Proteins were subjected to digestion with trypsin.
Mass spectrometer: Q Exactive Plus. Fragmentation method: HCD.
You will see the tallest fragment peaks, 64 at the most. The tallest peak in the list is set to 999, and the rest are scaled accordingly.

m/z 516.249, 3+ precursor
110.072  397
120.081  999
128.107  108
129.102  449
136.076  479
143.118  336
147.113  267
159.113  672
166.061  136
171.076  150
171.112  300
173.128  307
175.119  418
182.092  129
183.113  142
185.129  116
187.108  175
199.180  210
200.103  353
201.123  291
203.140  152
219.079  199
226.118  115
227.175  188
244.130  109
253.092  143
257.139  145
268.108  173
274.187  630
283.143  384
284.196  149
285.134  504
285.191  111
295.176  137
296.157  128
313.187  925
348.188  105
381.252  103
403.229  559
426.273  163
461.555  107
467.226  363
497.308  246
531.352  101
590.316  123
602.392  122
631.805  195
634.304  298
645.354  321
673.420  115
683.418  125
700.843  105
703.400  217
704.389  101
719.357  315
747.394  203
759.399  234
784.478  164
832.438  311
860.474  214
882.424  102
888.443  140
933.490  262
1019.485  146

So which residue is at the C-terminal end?
R, arginine.

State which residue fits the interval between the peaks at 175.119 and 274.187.
Peak-to-peak difference 99.068; matches valine (V), residue mass 99.068.

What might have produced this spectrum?
#1 FHDKMENEIEVR (confidence 0.99)

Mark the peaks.
175.119 y1, 274.187 y2, 403.229 y3, 645.354 y5, 759.399 y6, 888.443 y7, 1019.485 y8, 631.805 y10++, 467.226 y11+++, 285.134 b2, 257.139 a2, 110.072 imm. H, 120.081 imm. F